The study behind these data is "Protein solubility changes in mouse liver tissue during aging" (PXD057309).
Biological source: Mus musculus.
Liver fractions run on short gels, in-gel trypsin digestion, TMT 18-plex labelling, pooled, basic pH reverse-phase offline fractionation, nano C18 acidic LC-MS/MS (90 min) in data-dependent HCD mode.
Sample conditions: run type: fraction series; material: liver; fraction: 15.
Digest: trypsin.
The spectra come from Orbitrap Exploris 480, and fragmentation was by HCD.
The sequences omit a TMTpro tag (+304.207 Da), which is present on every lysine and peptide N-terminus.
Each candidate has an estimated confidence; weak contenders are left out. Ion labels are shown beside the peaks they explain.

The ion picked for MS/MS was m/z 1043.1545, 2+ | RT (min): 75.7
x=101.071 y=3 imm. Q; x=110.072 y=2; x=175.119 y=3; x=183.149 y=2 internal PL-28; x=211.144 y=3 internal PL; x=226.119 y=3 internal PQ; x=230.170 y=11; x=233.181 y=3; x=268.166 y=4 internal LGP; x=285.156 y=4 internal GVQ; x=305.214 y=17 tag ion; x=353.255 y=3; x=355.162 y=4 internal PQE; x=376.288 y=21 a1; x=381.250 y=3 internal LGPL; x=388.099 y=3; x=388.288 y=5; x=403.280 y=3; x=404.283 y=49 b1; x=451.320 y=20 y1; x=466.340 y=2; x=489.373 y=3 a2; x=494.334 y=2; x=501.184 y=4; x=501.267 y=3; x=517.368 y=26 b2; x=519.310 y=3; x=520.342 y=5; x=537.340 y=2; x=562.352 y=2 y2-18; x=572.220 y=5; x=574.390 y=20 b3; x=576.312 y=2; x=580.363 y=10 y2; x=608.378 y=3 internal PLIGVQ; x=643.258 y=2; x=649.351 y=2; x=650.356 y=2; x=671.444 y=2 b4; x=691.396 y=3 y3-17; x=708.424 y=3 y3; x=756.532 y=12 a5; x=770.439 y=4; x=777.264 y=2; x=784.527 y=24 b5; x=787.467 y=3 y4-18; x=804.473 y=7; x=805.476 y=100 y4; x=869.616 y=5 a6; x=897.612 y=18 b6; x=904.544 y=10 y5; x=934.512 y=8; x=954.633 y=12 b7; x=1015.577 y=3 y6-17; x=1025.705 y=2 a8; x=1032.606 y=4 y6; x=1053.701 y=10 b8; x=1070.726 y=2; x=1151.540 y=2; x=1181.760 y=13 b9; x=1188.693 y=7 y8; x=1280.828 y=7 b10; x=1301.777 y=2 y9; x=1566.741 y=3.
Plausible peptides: {"VLGPLIGVQVPQEK": "99%"}
Bond coverage: 13 of 13
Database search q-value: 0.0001
Residues the ladder does not order: none